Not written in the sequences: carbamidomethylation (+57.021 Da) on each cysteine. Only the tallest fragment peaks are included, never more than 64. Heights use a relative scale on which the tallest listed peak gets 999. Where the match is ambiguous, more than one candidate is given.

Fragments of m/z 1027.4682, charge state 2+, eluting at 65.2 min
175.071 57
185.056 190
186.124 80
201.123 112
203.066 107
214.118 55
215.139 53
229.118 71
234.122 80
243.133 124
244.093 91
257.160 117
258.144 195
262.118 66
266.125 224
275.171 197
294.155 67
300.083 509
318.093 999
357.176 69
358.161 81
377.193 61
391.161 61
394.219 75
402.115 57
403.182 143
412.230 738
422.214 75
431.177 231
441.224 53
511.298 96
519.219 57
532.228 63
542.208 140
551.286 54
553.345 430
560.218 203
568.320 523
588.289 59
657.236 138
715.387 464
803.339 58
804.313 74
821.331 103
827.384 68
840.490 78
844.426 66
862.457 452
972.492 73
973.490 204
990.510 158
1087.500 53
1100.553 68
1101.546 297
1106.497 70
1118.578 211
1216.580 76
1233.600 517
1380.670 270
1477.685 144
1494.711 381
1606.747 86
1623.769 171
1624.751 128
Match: DSDLENFDQQFFGVHQK
Estimated confidence: 0.99
Runners-up: none
Chemical formula: C91H128N24O31; Error: +2.0 ppm; Intensity explained: 84%; Backbone bonds with an ion: 14 of 16; Order not shown by the fragments: D1-S2, Q16-K17
Fragment assignments:
275.17 → y2
412.23 → y3
511.30 → y4
568.32 → y5
715.39 → y6
862.46 → y7
990.51 → y8
1118.58 → y9
1233.60 → y10
1380.67 → y11
1494.71 → y12
203.07 → b2
318.09 → b3
431.18 → b4
560.22 → b5
821.33 → b7
257.16 → y2-H2O
258.14 → y2-NH3
394.22 → y3-H2O
973.49 → y8-NH3
1101.55 → y9-NH3
1216.58 → y10-NH3
1477.69 → y12-NH3
185.06 → b2-H2O
300.08 → b3-H2O
542.21 → b5-H2O
657.24 → b6-NH3
175.07 → a2
403.18 → a4
532.23 → a5
201.12 → int. DL-CO
215.14 → int. LE-CO
229.12 → int. DL
234.12 → int. NF-CO
243.13 → int. LE
244.09 → int. EN
262.12 → int. NF
266.13 → int. HQ
294.16 → int. GVH
357.18 → int. LEN
358.16 → int. DLE
391.16 → int. ENF
422.21 → int. GVHQ
441.22 → int. FGVH
519.22 → int. FDQQ

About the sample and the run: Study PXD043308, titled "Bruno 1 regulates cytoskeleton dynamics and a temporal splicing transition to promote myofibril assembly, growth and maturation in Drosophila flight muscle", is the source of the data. Sample from Drosophila melanogaster. Sample conditions: material: flight muscle. The protein sample was treated with trypsin for digestion. Fragmentation by HCD; spectra measured on Q Exactive HF.